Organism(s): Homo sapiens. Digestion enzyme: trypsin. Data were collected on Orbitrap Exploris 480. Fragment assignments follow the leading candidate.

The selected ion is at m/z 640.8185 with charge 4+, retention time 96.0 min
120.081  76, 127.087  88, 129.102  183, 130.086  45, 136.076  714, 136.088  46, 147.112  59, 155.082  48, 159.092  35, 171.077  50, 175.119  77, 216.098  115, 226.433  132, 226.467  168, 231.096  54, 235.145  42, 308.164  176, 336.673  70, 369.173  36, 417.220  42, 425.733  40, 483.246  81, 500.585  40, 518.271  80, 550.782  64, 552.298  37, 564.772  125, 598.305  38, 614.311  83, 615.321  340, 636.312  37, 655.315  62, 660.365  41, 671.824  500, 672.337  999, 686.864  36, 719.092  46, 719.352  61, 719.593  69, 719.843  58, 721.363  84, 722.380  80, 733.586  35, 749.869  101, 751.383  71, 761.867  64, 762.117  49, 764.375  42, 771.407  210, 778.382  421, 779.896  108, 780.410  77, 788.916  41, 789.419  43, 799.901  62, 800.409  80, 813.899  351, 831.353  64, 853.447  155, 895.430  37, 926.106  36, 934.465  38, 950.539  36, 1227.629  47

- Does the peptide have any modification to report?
  No, nothing to report.

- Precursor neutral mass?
  From (m/z − 1.00728) × 4 we get 2559.245 Da.

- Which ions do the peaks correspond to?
  175.119,y1 +R
417.220,y3 +QN
518.271,y4 +T
615.321,y5 +P
308.164,y5^2
672.337,y6 +G
336.673,y6^2
771.407,y7 +V
934.465,y8 +Y
751.383,b6
425.733,b7^2 +V
483.246,b8^2 +D
564.772,b9^2 +Y
1227.629,b10 +V
614.311,b10^2
671.824,b11^2 +D
721.363,b12^2 +V
749.869,b13^2 +G
778.382,b14^2 +G
813.899,b15^2 +A
895.430,b16^2 +Y
598.305,y5-NH3
655.315,y6-NH3
636.312,p-H2O^4
127.087,internal-GP-CO
155.082,internal-GP
136.076,Imm-Y

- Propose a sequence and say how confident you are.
  TIRNEHVDYVDVGGAYVGPTQNR - 99%

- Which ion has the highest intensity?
  The ion observed at m/z 672.337 is y6. It represents the last 6 residues (GPTQNR), charge 1+.